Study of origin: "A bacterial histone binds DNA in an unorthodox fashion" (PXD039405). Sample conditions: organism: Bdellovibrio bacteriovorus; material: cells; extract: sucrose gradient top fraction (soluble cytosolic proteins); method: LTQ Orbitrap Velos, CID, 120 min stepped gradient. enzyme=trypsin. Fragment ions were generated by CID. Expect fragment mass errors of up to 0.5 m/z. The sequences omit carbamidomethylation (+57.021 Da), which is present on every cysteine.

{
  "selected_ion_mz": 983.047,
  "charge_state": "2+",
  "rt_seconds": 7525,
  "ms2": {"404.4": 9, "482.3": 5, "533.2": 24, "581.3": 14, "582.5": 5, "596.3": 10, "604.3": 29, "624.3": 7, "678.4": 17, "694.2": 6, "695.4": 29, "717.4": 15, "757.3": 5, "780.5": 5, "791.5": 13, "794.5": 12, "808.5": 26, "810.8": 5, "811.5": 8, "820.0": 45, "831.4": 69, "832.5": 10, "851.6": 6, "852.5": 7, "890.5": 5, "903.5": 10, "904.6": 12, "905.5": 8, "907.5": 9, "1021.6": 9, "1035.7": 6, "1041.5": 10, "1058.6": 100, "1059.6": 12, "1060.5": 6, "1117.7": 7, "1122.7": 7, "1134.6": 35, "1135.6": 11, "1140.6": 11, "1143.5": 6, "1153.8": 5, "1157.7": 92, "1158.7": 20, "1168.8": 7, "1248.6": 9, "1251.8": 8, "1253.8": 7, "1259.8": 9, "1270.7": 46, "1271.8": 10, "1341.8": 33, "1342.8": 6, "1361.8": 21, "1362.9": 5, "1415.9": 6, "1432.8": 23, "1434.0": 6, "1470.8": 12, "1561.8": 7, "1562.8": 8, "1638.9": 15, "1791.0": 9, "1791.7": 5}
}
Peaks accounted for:
- y_3, 404.4
- y_4, 533.2
- a_6, 596.3
- y_5, 604.3
- b_6, 624.3
- b_7-NH3, 678.4
- b_7, 695.4
- y_6, 717.4
- a_8, 780.5
- b_8-NH3, 791.5
- b_8, 808.5
- y_15 2+, 820.0
- y_7, 831.4
- y_7 isotope, 832.5
- b_9-NH3, 890.5
- b_9, 907.5
- b_10, 1021.6
- y_9-NH3, 1041.5
- y_9, 1058.6
- y_9 isotope, 1059.6
- b_11-NH3, 1117.7
- b_11, 1134.6
- b_11 isotope, 1135.6
- y_10-NH3, 1140.6
- y_10, 1157.7
- y_10 isotope, 1158.7
- b_12, 1248.6
- y_11-NH3, 1253.8
- y_11, 1270.7
- y_11 isotope, 1271.8
- y_12, 1341.8
- y_12 isotope, 1342.8
- b_13, 1361.8
- b_13 isotope, 1362.9
- b_14-NH3, 1415.9
- b_14, 1432.8
- y_13, 1470.8
- b_15, 1561.8
- b_15 isotope, 1562.8
- y_15, 1638.9
- b_17, 1791.0
Putative IDs:
1. VINPAEAIVNLNLAEQTR [almost certain, 99%]
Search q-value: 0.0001
Neutral mass: 1964.079 Da
Residues whose order the peaks leave open: V1-N3, P4-A5, Q16-T17